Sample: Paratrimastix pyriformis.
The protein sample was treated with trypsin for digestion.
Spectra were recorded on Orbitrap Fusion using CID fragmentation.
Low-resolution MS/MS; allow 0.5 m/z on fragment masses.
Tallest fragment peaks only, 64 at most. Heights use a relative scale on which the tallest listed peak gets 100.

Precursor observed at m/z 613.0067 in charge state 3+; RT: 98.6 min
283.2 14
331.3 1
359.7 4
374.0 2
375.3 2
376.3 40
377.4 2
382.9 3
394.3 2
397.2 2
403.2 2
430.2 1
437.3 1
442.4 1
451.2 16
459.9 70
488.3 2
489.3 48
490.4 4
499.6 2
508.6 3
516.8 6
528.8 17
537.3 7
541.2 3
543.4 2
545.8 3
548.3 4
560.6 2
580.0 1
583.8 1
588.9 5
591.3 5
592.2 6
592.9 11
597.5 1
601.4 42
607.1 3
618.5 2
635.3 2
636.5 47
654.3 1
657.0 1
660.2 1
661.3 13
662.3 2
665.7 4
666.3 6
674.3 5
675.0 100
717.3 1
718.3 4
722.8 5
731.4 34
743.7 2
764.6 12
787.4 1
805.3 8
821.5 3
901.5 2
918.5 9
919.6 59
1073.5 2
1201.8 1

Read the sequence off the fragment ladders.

The precursor at m/z 613.0067 with charge 3+ has a neutral mass of 1835.998 Da.

y ladder as read from the C-terminus, with water plus a proton (19.018) as the base:
y1 376.3: +357.3 = K(+229.16)
y2 489.3: +113.0 = L/I
y3 636.5: +147.2 = F
y4 764.6: +128.1 = Q
y5 821.5: +56.9 = G
y6 918.5: +97.0 = P
From the last y ion up to MH+: 918.5 = an open gap

In the b series, reading runs from the N-terminus and begins at a proton (1.007):
b ion 548.3: +547.3 = an open gap
b ion 661.3: +113.0 = L/I
b ion 718.3: +57.0 = G
b ion 805.3: +87.0 = S
b ion 919.6: +114.3 = N
b ion 1073.5: +153.9 = a mass that would fit G + P

Partial sequence: [547.3]LGSNPGQFLK[TMT6plex]. L = Leu or Ile.

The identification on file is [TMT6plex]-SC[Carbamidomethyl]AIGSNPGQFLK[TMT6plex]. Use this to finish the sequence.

547.3: [TMT6plex]-SC[Carbamidomethyl]A, 547.263 by calculation
Its calculated mass is 1835.997 Da, and the precursor gives 1835.998.

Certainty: confident, 99%
Interpreted peaks: {"b11++": 675.0, "y6++": 459.9, "b7": 919.6, "y2": 489.3, "y3": 636.5, "b10++": 601.4, "y1": 376.3, "b12++": 731.4, "b9-H2O++ or b9-NH3++": 528.8, "b4": 661.3, "y4": 764.6, "y6": 918.5, "b6": 805.3, "b9++": 537.3, "y7++": 516.8, "y9++": 588.9, "y2 isotope": 490.4, "b3": 548.3, "b5": 718.3, "y5": 821.5, "precursor-H2O+++": 607.1, "y4++": 382.9, "b9": 1073.5, "y1 isotope": 377.4, "b4 isotope": 662.3}